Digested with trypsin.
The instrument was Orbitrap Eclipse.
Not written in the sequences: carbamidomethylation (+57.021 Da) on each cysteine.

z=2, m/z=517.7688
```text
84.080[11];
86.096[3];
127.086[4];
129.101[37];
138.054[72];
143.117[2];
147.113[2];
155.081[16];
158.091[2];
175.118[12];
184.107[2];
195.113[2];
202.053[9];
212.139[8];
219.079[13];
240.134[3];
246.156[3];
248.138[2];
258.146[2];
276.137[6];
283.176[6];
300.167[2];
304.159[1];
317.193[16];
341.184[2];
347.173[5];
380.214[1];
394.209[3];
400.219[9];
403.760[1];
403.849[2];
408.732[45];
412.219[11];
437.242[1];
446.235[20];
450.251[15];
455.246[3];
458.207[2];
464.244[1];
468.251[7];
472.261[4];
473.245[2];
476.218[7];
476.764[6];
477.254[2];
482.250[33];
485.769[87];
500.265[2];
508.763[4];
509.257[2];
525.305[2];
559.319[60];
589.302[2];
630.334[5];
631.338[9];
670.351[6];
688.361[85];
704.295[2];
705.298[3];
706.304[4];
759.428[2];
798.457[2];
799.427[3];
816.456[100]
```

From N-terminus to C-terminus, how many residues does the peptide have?
Residue count: 9.

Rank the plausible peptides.
- AM(ox)KELEAAR	0.99

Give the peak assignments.
84.080 K-NH3 immonium; 86.096 L/I immonium; 155.081 b2-CH4SO; 158.091 y1-NH3; 175.118 y1; 219.079 b2; 240.134 internal KE-H2O; 246.156 y2; 258.146 internal KE; 276.137 internal M(ox)K; 283.176 b3-CH4SO; 300.167 y3-NH3; 317.193 y3; 347.173 b3; 400.219 y7-NH3++; 408.732 y7++; 412.219 b4-CH4SO; 446.235 y4; 450.251 y8-CH4SO++; 458.207 b4-H2O; 473.245 y8-H2O++; 476.218 b4; 482.250 y8++; 485.769 precursor-CH4SO++; 508.763 precursor-H2O++; 509.257 precursor-NH3++; 525.305 b5-CH4SO; 559.319 y5; 589.302 b5; 670.351 y6-H2O; 688.361 y6; 799.427 y7-NH3; 816.456 y7

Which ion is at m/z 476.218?
The signal at m/z 476.218 corresponds to b4, namely the first 4 residues (AMKE), charge 1+.

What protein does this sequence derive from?
K(+) efflux antiporter 2 (KIW84_045189, A0A9D4XHX9, Pisum sativum), residues 133 to 141.

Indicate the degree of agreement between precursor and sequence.
theoretical_mz=517.7686; error=+0.4 ppm.

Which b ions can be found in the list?
b2, b3, b4 and b5.